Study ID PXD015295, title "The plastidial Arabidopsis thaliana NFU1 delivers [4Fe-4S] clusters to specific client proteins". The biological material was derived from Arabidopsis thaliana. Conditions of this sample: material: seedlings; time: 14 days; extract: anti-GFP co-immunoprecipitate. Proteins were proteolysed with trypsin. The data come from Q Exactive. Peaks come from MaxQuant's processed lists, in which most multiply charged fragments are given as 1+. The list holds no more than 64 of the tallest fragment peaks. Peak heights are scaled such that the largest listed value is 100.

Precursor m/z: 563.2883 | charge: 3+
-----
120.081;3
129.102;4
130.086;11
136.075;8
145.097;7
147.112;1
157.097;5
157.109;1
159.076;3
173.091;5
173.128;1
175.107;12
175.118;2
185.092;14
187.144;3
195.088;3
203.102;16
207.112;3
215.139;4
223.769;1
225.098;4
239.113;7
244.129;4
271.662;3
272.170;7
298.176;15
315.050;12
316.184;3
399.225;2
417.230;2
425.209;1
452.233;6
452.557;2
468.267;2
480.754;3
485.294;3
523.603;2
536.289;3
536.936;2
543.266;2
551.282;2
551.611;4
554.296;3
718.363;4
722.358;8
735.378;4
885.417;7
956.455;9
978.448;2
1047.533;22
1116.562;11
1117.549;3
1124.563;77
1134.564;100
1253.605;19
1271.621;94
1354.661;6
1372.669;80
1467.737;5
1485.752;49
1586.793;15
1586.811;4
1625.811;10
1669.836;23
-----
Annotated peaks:
* 136.075 = immonium Y
* 157.109 = y1-H2O
* 159.076 = internal-AS
* 175.107 = a2
* 175.118 = y1
* 185.092 = b2-H2O
* 187.144 = internal-TL-CO
* 203.102 = b2
* 215.139 = internal-TL
* 225.098 = internal-HS
* 239.113 = internal-TH
* 272.170 = y2
* 298.176 = b3-H2O
* 316.184 = b3
* 399.225 = b4-H2O
* 417.230 = b4
* 468.267 = y4-NH3
* 480.754 = y9^2+
* 485.294 = y4
* 536.289 = b5-H2O
* 554.296 = b5
* 718.363 = y6-NH3
* 1047.533 = y10
* 1116.562 = y11-H2O
* 1117.549 = y11-NH3
* 1134.564 = y11
* 1253.605 = y12-H2O
* 1271.621 = y12
* 1354.661 = y13-H2O
* 1372.669 = y13
* 1467.737 = y14-H2O
* 1485.752 = y14
* 1586.811 = y15
Proposed peptides:
1. TTLTHSSGPASYGRPR (99%)
PTMs: none | Chemical formula: C71H114N24O24 | Error: -0.4 ppm | Backbone bonds with an ion: 10 of 15 | Observed mass: 1686.843 Da | Termini: one end was not made by the enzyme | Residues the ladder does not order: G8-Y12, G13-R14